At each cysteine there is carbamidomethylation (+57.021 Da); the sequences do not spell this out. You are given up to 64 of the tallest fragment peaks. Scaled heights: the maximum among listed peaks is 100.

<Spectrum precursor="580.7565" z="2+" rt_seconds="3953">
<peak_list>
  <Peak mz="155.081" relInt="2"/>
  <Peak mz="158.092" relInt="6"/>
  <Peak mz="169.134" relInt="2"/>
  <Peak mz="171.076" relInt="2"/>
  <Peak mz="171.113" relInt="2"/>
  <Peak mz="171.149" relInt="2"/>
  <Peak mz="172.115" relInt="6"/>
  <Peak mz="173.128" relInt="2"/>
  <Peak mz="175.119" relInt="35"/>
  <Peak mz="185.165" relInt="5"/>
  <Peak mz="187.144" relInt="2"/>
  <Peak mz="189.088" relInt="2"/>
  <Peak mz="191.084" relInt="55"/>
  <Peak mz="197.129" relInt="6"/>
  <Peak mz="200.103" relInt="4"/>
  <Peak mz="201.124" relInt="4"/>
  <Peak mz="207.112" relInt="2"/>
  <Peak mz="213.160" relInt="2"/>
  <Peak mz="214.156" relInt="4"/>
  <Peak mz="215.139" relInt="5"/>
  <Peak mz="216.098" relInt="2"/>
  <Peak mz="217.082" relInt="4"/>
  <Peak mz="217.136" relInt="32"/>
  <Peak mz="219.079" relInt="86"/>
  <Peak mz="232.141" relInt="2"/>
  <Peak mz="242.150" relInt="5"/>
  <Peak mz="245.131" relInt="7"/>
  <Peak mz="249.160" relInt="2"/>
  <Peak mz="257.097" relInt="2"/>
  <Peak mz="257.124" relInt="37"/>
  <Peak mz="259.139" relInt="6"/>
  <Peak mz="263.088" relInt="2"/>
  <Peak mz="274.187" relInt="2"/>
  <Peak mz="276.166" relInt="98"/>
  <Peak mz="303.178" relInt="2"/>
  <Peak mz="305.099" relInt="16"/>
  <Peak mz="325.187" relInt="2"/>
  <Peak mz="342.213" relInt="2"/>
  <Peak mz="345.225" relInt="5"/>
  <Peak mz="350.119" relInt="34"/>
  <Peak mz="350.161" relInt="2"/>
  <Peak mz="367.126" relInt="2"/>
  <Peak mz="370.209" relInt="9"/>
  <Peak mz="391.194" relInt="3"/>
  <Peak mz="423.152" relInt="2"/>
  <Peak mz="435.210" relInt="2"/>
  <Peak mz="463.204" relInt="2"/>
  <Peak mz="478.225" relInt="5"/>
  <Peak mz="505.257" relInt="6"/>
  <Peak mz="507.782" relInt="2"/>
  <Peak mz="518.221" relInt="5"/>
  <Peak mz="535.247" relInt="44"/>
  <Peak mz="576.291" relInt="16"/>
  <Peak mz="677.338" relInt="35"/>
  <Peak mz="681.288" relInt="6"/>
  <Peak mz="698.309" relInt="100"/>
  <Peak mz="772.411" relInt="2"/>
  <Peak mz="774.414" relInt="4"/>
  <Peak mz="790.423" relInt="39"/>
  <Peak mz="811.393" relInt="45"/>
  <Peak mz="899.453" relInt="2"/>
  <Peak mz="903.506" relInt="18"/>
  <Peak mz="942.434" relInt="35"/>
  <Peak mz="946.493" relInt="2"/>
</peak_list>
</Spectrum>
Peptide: SMMIYGSDTR [99%]
Mods: none
Chemical formula: C47H77N13O17S2
Calculated mass: 1159.5002 Da
Precursor mass error: -1.5 ppm
Source protein: DUF304 domain-containing protein (SPO0491a, V5UYV7)
Location: 89-98
Species: Ruegeria pomeroyi
Observed mass: 1159.498 Da
Order taken from the database: S1-M2
Fragment ions:
175.119  y1 +R
276.166  y2 +T
391.194  y3 +D
478.225  y4 +S
535.247  y5 +G
698.309  y6 +Y
811.393  y7 +I
942.434  y8 +M
219.079  b2 +SM
350.119  b3 +M
463.204  b4 +I
158.092  y1-NH3
259.139  y2-NH3
518.221  y5-NH3
681.288  y6-NH3
191.084  a2
435.210  a4
189.088  internal-DT-CO
217.082  internal-DT
217.136  internal-MI-CO
245.131  internal-MI
263.088  internal-MM
423.152  internal-YGSD

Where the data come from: Organisms in this study: Alteromonas macleodii and Ruegeria pomeroyi DSS-3. Protein cleavage by trypsin. Analysis was carried out on Orbitrap Fusion.